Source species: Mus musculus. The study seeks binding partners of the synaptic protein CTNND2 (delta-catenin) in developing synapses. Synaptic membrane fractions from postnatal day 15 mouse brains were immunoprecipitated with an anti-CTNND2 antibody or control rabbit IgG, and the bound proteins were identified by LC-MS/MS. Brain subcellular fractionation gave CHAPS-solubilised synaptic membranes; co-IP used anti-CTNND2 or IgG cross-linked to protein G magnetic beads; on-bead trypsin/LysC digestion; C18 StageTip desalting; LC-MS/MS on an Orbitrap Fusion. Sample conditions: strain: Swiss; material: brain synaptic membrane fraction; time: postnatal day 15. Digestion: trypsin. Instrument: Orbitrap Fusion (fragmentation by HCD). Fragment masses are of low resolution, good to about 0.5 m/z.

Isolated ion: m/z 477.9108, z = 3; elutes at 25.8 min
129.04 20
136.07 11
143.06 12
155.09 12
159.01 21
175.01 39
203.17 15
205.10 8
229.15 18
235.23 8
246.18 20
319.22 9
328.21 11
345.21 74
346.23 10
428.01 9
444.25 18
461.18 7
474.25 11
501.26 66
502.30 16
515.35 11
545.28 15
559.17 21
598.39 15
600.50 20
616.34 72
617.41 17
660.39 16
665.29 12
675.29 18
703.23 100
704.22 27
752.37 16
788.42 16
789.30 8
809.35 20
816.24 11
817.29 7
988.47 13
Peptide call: ARSEDSGLDGVVAR
Confidence: secure
Elemental formula: C57H98N20O23; Calculated mass: 1430.7114 Da; Precursor error: -0.6 ppm; Share of listed intensity explained: 63%; Bonds covered: 8 of 13; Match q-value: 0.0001; Protein match: Ubiquitin carboxyl-terminal hydrolase 19 (Usp19, Q3UJD6); Measured neutral mass: 1430.711 Da; Residues the ladder does not order: A1-D5, S6-G7
Peak assignments:
175.01 → y1
246.18 → y2
345.21 → y3
444.25 → y4
501.26 → y5
616.34 → y6
559.17 → b5
703.23 → b7
816.24 → b8
229.15 → y2-NH3
328.21 → y3-NH3
598.39 → y6-H2O
988.47 → y10 or b10
502.30 → y5 M+1
617.41 → y6 M+1
704.22 → b7 M+1